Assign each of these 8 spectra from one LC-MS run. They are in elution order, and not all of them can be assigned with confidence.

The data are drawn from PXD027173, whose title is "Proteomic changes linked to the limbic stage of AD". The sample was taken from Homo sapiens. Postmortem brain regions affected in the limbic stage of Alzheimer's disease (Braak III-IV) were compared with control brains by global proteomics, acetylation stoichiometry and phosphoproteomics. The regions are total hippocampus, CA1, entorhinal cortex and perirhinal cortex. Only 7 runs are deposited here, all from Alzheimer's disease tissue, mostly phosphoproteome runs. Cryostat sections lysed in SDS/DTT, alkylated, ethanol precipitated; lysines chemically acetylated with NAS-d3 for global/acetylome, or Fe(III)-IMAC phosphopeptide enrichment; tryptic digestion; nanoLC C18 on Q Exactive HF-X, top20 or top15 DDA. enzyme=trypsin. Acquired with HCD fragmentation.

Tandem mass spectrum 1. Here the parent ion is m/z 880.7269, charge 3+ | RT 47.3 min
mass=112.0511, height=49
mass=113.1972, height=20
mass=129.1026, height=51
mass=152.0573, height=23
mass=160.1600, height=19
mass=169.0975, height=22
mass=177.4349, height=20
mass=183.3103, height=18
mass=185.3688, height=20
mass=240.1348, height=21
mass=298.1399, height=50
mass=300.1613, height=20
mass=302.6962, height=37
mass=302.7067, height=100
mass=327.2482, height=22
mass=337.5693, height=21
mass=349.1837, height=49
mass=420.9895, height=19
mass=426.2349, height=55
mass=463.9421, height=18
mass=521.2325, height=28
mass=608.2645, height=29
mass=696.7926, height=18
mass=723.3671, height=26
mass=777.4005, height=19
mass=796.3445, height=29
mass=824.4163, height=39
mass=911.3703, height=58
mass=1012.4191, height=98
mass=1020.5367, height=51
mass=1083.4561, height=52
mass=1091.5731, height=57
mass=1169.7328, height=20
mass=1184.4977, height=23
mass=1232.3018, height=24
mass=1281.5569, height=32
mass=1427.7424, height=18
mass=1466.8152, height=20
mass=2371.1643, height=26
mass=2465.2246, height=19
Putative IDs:
1. PAEKPAETPVATS(ph)PTATDSTSGDSSR	good
2. PAEKPAETPVAT(ph)SPTATDSTSGDSSR	speculative
The site of the modification is ambiguous.
Precursor error: -0.4 ppm | Backbone bonds with an ion: 16 of 25 | Organism: Homo sapiens | Order not shown by the fragments: P1-A2, P5-E7, P9-V10, T12-S13, S19-T20, G22-D23, S24-R26
Interpreted peaks, taking the likeliest candidate: 1012.4191 y10 | 911.3703 y9 | 1091.5731 b11 | 426.2349 b4 | 1083.4561 y11 | 1020.5367 b10 | 298.1399 b3 | 349.1837 y3 | 824.4163 b8 | 1281.5569 y13 | 796.3445 y8 | 608.2645 y6 | 521.2325 y5 | 723.3671 b7 | 1184.4977 y12 | 169.0975 b2

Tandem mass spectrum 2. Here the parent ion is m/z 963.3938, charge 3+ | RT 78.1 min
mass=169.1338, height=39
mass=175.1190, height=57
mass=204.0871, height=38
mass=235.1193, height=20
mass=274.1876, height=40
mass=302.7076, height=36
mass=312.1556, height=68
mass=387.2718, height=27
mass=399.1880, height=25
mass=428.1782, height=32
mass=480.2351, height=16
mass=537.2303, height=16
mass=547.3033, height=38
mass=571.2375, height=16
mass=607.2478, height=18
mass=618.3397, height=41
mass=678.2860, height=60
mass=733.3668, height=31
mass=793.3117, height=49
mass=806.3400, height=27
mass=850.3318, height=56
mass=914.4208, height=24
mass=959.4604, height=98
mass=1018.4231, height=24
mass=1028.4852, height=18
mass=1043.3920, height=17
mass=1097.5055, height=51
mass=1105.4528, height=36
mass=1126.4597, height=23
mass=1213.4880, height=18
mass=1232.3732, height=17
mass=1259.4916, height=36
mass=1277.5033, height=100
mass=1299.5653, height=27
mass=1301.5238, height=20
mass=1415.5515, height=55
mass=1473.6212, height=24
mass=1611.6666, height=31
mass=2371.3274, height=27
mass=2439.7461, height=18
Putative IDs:
1. HPGDEAAN(deam)GPASGDPVDSSS(ph)PEDAC(cam)IVR	good
Precursor error: -0.3 ppm | Backbone bonds with an ion: 19 of 27 | Organism: Homo sapiens | Order not shown by the fragments: H1-P2, G3-D4, E5-A6, P10-A11, G13-D14, P15-V16, D17-S18, P21-E22
Interpreted peaks: 1277.5033 b14 | 959.4604 y8 | 312.1556 int DPV | 678.2860 b7 | 175.1190 y1 | 850.3318 b9 | 1415.5515 y12 | 793.3117 b8 | 618.3397 y5 | 274.1876 y2 | 547.3033 y4 | 204.0871 b4(2+) | 1105.4528 b12 | 1259.4916 b14-18 | 428.1782 int PASGD | 1611.6666 y14 | 733.3668 y6 | 806.3400 y14(2+) | 387.2718 y3 | 399.1880 int PVDS | 1018.4231 b11 | 1473.6212 b16 | 1126.4597 y9 | 235.1193 b2 | 1213.4880 y10 | 607.2478 b6 | 1028.4852 y9-98 | 480.2351 y8(2+)

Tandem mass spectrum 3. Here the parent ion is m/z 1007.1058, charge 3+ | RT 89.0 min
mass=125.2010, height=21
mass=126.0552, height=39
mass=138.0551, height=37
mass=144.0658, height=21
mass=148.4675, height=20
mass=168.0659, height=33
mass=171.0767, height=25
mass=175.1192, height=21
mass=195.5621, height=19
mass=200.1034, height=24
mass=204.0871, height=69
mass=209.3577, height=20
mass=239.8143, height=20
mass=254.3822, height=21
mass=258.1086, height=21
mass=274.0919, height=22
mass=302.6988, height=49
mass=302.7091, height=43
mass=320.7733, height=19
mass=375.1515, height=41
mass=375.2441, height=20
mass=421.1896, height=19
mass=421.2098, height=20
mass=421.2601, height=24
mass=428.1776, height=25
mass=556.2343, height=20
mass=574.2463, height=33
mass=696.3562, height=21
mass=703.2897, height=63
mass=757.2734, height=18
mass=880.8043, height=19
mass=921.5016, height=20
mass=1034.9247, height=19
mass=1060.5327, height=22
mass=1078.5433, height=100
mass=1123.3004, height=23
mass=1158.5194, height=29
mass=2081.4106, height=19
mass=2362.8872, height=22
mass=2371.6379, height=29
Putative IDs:
1. TSADAQEPASPVVS(ph)PQQS(ph)PPTSPHTWR as its M+1 isotope	speculative
2. TSADAQEPAS(ph)PVVSPQQS(ph)PPTSPHTWR as its M+1 isotope	speculative
3. TSADAQEPAS(ph)PVVS(ph)PQQSPPTSPHTWR as its M+1 isotope	speculative
The site of the modification is ambiguous.
Interpreted peaks, taking the likeliest candidate: 1078.5433 y9 | 703.2897 b7 | 375.1515 b4 | 574.2463 b6 | 1158.5194 y20(2+) | 171.0767 b2-18 | 428.1776 b5-18 | 1060.5327 y9-18 | 175.1192 y1 | 696.3562 y5 | 258.1086 int ADA | 556.2343 b6-18

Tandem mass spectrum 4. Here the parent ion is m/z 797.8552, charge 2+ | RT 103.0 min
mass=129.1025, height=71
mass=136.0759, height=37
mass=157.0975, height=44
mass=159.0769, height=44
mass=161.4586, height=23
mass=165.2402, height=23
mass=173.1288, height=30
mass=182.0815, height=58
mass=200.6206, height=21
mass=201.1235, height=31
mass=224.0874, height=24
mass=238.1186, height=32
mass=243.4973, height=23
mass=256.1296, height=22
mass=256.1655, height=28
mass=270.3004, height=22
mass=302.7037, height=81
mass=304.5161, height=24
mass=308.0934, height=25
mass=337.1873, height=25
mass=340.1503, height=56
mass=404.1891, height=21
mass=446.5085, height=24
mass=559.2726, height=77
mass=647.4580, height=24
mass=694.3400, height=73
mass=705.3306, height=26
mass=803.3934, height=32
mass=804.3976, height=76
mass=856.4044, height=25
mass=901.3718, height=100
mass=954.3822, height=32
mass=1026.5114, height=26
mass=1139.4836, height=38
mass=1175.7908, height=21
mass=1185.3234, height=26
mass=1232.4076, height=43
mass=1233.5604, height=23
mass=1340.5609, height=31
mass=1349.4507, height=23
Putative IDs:
1. KYS(ph)DVEVPASVTGY	tentative
Interpreted peaks: 901.3718 b7 | 694.3400 y7 | 182.0815 y1 | 340.1503 y3 | 1139.4836 b10-17 | 136.0759 Imm-Y | 238.1186 int PAS-18 | 803.3934 b7-98 | 256.1296 int PAS

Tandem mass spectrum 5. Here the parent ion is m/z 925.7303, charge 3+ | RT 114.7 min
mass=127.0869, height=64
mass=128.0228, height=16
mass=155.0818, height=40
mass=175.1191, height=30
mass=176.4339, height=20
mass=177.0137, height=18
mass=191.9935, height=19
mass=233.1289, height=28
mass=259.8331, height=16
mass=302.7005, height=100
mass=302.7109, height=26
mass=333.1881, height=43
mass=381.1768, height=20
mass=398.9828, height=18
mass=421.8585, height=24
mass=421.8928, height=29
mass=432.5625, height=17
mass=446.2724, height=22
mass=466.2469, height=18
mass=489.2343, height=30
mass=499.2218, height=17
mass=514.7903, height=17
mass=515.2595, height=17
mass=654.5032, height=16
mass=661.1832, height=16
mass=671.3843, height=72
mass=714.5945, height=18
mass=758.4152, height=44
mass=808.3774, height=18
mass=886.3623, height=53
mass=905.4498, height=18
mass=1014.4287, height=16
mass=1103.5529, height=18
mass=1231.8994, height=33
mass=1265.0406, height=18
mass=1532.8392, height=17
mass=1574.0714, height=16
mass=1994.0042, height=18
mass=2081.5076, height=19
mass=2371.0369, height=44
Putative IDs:
1. GPPEGSETMPYIDES(ph)PTM(ox)SPQLSAR as its M+2 isotope	good
Backbone bonds with an ion: 10 of 24 | Organism: Homo sapiens | Order not shown by the fragments: G1-P2, P3-E4, G5-M9, P10-S15, P16-T17, P20-Q21, S23-A24
Interpreted peaks: 671.3843 y6 | 127.0869 a2 | 886.3623 b9 | 758.4152 y7 | 333.1881 y3 | 155.0818 b2 | 489.2343 int PYID | 175.1191 y1 | 446.2724 y4 | 381.1768 b4 | 1103.5529 y10 | 905.4498 y8

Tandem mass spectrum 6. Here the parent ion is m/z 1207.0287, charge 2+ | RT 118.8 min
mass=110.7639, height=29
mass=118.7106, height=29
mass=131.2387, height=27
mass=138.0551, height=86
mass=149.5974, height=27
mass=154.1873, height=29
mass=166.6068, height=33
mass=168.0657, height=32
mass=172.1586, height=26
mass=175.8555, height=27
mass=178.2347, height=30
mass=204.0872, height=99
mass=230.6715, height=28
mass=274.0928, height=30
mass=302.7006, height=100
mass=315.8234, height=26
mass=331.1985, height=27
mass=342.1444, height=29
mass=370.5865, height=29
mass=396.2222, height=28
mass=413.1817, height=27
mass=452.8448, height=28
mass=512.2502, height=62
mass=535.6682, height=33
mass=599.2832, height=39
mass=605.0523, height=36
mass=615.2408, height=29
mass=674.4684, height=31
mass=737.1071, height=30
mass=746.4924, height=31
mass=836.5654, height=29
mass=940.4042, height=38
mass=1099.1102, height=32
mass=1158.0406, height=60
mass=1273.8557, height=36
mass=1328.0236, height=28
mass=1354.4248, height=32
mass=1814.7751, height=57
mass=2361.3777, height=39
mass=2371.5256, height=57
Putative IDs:
1. WPEVSPEDTQSLSLSEES(ph)PSK as its M+1 isotope	speculative
Interpreted peaks: 512.2502 b4 | 599.2832 b5 | 940.4042 b8 | 413.1817 b3 | 331.1985 y3

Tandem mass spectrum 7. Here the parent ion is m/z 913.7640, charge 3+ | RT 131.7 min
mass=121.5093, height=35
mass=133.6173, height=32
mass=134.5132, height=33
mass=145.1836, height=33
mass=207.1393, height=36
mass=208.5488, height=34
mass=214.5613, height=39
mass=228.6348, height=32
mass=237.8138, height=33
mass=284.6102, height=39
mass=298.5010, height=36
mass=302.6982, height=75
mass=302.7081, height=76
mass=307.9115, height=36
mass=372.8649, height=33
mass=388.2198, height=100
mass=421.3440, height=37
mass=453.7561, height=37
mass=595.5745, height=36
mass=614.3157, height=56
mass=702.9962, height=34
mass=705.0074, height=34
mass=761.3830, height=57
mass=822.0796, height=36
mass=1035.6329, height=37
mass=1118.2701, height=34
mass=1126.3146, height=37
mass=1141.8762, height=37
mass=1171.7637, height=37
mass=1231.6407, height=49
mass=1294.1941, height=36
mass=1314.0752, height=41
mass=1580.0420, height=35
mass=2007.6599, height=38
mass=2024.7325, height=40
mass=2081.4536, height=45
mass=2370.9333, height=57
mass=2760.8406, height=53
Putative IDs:
1. VVGS(ph)M(ox)PTAGSAGSVPENLNLFPEPGSK as its M+1 isotope	speculative
2. VVGSM(ox)PTAGSAGS(ph)VPENLNLFPEPGSK as its M+1 isotope	speculative
3. VVGSM(ox)PTAGS(ph)AGSVPENLNLFPEPGSK as its M+1 isotope	speculative
4. VVGSM(ox)PT(ph)AGSAGSVPENLNLFPEPGSK as its M+1 isotope	speculative
The site of the modification is ambiguous.
Interpreted peaks, taking the likeliest candidate: 388.2198 y4 | 761.3830 y7 | 614.3157 y6

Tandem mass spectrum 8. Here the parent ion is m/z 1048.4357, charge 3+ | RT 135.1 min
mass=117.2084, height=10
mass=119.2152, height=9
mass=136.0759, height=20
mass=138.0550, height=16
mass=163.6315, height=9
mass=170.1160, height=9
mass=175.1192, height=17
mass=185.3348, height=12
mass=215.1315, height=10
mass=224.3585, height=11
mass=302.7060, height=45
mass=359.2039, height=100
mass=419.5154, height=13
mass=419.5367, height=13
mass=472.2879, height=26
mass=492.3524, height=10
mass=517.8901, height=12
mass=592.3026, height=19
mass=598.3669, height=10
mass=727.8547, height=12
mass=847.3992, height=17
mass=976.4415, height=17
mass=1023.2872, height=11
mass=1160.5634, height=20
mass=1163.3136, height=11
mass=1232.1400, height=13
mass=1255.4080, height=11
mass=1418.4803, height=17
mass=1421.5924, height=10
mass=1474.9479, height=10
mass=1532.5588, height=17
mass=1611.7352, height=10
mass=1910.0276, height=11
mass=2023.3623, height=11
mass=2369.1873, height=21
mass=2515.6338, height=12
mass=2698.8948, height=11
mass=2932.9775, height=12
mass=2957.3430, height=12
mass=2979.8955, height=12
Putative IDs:
1. TDSTHS(ph)SNESEYIFSSEIAEMEDIPSR as its M+2 isotope	speculative
2. TDS(ph)THSSNESEYIFSSEIAEMEDIPSR as its M+2 isotope	speculative
3. TDSTHSS(ph)NESEYIFSSEIAEMEDIPSR as its M+2 isotope	speculative
4. TDST(ph)HSSNESEYIFSSEIAEMEDIPSR as its M+2 isotope	speculative
The site of the modification is ambiguous.
Interpreted peaks, taking the likeliest candidate: 359.2039 y3 | 472.2879 y4 | 136.0759 Imm-Y | 1160.5634 y10 | 847.3992 y7 | 1418.4803 b12 | 976.4415 y8 | 175.1192 y1 | 1255.4080 b11